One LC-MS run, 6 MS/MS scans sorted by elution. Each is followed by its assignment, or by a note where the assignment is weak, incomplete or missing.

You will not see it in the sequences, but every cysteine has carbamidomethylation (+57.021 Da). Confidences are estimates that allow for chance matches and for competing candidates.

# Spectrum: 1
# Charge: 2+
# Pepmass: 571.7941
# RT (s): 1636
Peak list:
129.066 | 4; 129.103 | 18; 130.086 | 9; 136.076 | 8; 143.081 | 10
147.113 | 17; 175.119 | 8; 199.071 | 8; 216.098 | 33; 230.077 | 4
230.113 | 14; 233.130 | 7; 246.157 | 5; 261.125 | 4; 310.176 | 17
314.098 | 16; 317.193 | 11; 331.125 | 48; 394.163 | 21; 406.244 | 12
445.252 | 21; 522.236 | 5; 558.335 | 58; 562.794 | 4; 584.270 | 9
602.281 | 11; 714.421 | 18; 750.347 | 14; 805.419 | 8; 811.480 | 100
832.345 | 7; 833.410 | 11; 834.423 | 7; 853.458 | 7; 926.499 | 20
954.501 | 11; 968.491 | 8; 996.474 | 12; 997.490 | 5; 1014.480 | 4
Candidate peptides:
1) TNDPGVLQAAR via the M+1 peak (prob. 60%)
2) TN(+0.98)DPGVLQAAR (prob. 25%)
Deamidation and a 13C precursor both add about 1 Da.
Observed mass: 1141.574 Da (M+1 peak)
Ions assigned, taking the likeliest candidate: y1 = 175.119, y2 = 246.157, y3 = 317.193, y4 = 445.252, y5 = 558.335, y7 = 714.421, y8 = 811.480, y8++ = 406.244, y9 = 926.499, b2 = 216.098, b3 = 331.125, b6 = 584.270, b2-NH3 = 199.071, b3-NH3 = 314.098, prec-NH3++ = 562.794, internal-AA = 143.081, internal-ND = 230.077

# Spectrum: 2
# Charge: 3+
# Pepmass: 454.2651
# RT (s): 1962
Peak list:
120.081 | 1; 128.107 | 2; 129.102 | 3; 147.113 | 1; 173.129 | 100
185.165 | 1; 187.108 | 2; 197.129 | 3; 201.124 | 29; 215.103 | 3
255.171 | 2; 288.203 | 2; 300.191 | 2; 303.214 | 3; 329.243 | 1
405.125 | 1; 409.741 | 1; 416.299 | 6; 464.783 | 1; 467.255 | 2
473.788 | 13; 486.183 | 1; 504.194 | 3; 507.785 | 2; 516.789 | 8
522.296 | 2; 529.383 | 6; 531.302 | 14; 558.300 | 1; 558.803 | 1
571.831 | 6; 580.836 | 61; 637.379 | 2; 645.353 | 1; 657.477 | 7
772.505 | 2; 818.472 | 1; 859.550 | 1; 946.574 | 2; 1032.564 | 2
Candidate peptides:
1) SLVN(+0.98)SSDKIIRK (prob. 99%)
Precursor error: +0.9 ppm
Explained intensity: 88%
Observed mass: 1359.773 Da
Ions assigned: y1 = 147.113, y2 = 303.214, y3 = 416.299, y4 = 529.383, y5 = 657.477, y5++ = 329.243, y6 = 772.505, y8 = 946.574, y8++ = 473.788, y9++ = 531.302, y10++ = 580.836, y11++ = 637.379, b2 = 201.124, b3 = 300.191, y1-H2O = 129.102, y8-H2O++ = 464.783, y9-H2O++ = 522.296, y10-H2O++ = 571.831, a2 = 173.129, internal-VN(+0.98)-CO = 187.108, internal-VN(+0.98) = 215.103, internal-N(+0.98)SSD = 405.125

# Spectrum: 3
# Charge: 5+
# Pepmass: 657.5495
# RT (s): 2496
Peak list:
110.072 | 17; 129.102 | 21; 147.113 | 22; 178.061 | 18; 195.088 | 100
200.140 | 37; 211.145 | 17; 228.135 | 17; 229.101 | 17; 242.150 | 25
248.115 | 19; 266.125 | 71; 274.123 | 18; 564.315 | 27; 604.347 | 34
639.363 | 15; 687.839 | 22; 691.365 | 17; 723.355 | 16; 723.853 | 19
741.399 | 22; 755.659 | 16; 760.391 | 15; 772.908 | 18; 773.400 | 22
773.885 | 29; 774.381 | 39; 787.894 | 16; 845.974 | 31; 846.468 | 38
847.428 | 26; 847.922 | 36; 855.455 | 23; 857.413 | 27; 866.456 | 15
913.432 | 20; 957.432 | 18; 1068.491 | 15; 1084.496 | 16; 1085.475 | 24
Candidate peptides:
1) GHAPVEQQHITHKEPLVANDILNHPNFVK via the M+1 peak (prob. 90%)
Explained intensity: 48%
Observed mass: 3282.711 Da (M+1 peak)
Ions assigned: y1 = 147.113, y5 = 604.347, y6 = 741.399, y7 = 855.455, y12++ = 691.365, y15++ = 845.974, y15+++ = 564.315, b2 = 195.088, b3 = 266.125, y1-H2O = 129.102, b3-H2O = 248.115, b14-H2O++ = 787.894, internal-LN-CO = 200.140, internal-PL = 211.145, internal-LN = 228.135, immonium H = 110.072

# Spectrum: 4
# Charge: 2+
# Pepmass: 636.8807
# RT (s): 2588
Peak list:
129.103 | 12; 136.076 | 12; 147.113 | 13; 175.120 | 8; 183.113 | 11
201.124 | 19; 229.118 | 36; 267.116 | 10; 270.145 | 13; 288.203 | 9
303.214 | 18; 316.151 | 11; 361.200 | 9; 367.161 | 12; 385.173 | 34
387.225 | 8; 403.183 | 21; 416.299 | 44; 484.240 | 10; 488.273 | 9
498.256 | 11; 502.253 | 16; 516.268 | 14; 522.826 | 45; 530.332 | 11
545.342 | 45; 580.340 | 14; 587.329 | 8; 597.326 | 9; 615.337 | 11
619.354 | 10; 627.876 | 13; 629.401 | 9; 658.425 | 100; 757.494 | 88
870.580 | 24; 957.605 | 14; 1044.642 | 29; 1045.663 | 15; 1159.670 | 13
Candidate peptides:
1) IN(+0.98)SSLVLEIRK (prob. 99%)
Precursor error: +1.5 ppm
Explained intensity: 80%
Observed mass: 1271.747 Da
Ions assigned: y1 = 147.113, y2 = 303.214, y3 = 416.299, y4 = 545.342, y5 = 658.425, y6 = 757.494, y7 = 870.580, y8 = 957.605, y9 = 1044.642, y9++ = 522.826, y10 = 1159.670, y10++ = 580.340, b2 = 229.118, b3 = 316.151, b4 = 403.183, b5 = 516.268, b6 = 615.337, y1-H2O = 129.103, b4-H2O = 385.173, b5-H2O = 498.256, b6-H2O = 597.326, a2 = 201.124, a5 = 488.273, prec-H2O++ = 627.876, internal-SSLV = 387.225

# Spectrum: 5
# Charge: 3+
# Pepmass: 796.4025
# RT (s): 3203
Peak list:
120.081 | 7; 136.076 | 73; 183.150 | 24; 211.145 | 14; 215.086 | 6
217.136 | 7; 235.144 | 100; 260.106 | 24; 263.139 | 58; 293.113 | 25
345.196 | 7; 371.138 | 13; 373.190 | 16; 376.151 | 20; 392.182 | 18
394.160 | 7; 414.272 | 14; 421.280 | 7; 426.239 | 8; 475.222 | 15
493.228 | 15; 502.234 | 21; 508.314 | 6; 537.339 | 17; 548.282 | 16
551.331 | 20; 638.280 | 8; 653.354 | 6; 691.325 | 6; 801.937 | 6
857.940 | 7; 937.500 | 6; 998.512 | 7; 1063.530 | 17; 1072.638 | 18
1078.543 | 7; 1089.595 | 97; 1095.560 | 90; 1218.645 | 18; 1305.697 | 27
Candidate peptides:
1) VYETYESPLPIPFGQDHGPLK (prob. 90%)
Precursor error: +0.5 ppm
Explained intensity: 67%
Observed mass: 2386.186 Da
Ions assigned: y4 = 414.272, y5 = 551.331, y9 = 998.512, y10 = 1095.560, y10++ = 548.282, y12 = 1305.697, y12++ = 653.354, y15++ = 801.937, b2 = 263.139, b3 = 392.182, b4 = 493.228, y10-NH3 = 1078.543, y16-NH3++ = 857.940, b4-H2O = 475.222, b5-H2O = 638.280, a2 = 235.144, internal-PL-CO = 183.150, internal-PL = 211.145, internal-YE = 293.113, internal-YET-H2O = 376.151, internal-YET = 394.160, internal-PLPI = 421.280, immonium F = 120.081, immonium Y = 136.076

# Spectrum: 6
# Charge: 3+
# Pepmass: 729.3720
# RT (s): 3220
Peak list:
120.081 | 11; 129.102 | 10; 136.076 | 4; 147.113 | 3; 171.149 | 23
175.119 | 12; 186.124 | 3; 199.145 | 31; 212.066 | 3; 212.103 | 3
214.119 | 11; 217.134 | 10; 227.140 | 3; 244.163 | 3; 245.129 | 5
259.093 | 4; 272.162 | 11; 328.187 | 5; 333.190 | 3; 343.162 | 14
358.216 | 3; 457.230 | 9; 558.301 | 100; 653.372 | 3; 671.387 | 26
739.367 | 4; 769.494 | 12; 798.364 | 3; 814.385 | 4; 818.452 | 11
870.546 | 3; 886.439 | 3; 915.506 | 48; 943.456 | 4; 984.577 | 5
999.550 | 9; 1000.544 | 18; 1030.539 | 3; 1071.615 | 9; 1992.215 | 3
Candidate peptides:
1) VVEEPNAFGVNN(+0.98)PFLPQASR (prob. 45%)
2) VVEEPNAFGVNNPFLPQASR via the M+1 peak (prob. 40%)
Deamidation and a 13C precursor both add about 1 Da.
Observed mass: 2185.094 Da
Ions assigned, taking the likeliest candidate: y1 = 175.119, y3 = 333.190, y5 = 558.301, y6 = 671.387, y7 = 818.452, y8 = 915.506, y9 = 1030.539, b2 = 199.145, b3 = 328.187, b4 = 457.230, b7 = 739.367, b8 = 886.439, b9 = 943.456, y2-NH3 = 245.129, y6-H2O = 653.372, a2 = 171.149, internal-VN-CO = 186.124, internal-PN = 212.103, internal-VN = 214.119, internal-EE = 259.093, internal-PFL = 358.216, immonium F = 120.081

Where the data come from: The biological material was derived from Homo sapiens. enzyme=trypsin. Which fragmentation method? HCD.